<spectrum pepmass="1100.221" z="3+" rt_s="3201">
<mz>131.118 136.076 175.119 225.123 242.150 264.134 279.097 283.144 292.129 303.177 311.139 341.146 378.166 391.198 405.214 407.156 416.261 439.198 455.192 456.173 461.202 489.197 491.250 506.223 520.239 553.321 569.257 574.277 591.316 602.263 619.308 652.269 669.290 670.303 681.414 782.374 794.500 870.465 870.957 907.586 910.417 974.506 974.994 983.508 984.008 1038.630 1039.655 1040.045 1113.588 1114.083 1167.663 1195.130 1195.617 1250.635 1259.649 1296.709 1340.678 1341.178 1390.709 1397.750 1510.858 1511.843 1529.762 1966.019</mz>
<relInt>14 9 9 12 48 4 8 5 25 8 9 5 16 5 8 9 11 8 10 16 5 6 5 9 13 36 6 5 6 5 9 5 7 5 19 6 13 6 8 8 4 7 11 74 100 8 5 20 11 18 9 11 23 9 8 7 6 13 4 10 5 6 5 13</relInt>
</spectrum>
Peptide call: LQYDVYQYFLPENDLTEEMLLKHLQR
Chance of being right: 0.99
Elemental formula: C151H228N36O45S
Calculated mass: 3297.6380 Da
Explained intensity: 87%
Bond coverage: 22 of 25
Stretches of unproven order: L1-Q2, P11-E12, N13-D14
What each peak is: 136.076 Y immonium | 175.119 y1 | 225.123 b2-NH3 | 242.150 b2 | 264.134 int(QY-CO) | 279.097 int(YD) | 283.144 int(YF-CO) | 292.129 int(QY) | 303.177 y2 | 311.139 int(YF) | 341.146 int(PEN) | 378.166 int(YDV) | 391.198 int(VYQ) | 405.214 b3 | 407.156 int(QYD) | 416.261 y3 | 439.198 int(QYF) | 455.192 int(YQY) | 456.173 int(PEND) | 506.223 int(QYDV) | 520.239 b4 | 553.321 y4 | 569.257 int(PENDL) | 591.316 a5 | 602.263 int(YQYF) | 619.308 b5 | 670.303 int(PENDLT) | 681.414 y5 | 782.374 b6 | 794.500 y6 | 870.465 y14^2 | 907.586 y7 | 910.417 b7 | 974.506 y16-H2O^2 | 974.994 y16-NH3^2 | 983.508 y16^2 | 984.008 y16^2 M+1 | 1038.630 y8 | 1040.045 y17^2 | 1113.588 y18^2 | 1114.083 y18^2 M+1 | 1167.663 y9 | 1195.130 y19^2 | 1250.635 y20-NH3^2 | 1296.709 y10 | 1340.678 y21^2 | 1341.178 y21^2 M+1 | 1397.750 y11 | 1510.858 y12 | 1966.019 y16

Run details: Conditions of this sample: run type: standard. How were the ions fragmented? By HCD. The peptides are synthetic standards.